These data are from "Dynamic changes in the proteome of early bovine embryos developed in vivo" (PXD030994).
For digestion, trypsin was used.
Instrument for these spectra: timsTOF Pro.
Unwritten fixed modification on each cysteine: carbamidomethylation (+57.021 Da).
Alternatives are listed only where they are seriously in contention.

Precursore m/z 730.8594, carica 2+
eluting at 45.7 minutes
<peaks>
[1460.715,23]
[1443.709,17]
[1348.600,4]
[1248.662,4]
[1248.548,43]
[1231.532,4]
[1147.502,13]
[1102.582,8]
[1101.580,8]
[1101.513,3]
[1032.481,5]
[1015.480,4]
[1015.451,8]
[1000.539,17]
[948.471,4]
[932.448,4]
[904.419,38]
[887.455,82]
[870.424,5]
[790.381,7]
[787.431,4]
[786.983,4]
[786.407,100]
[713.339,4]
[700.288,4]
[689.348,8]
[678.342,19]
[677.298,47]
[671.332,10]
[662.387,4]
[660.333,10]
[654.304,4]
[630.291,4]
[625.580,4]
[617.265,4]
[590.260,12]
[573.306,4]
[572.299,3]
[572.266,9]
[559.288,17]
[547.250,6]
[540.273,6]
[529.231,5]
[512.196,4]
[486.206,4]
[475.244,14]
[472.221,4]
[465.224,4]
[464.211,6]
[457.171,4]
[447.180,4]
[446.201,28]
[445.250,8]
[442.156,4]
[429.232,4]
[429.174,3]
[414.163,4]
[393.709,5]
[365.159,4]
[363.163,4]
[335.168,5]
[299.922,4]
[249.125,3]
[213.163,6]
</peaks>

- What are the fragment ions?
  213.16 [b2], 429.23 [b4], 475.24 [y3], 540.27 [b5-NH3], 572.27 [y4-H2O], 590.26 [y4], 654.30 [b6-NH3], 671.33 [b6], 677.30 [y5], 790.38 [y6], 904.42 [y7], 1015.45 [y8-NH3], 1032.48 [y8], 1147.50 [y9], 1231.53 [y10-NH3], 1248.55 [y10]

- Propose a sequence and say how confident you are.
  LVTDQNISDNWR
ID confidence: 99%

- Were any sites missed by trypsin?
  No, none.

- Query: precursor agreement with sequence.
  Expected m/z 730.8601; deviation -0.9 ppm.

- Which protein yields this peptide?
  Low molecular weight phosphotyrosine protein phosphatase (LOC101903026, A0A3Q1N8V6), residues 30 to 41 (shared; other genes: 1).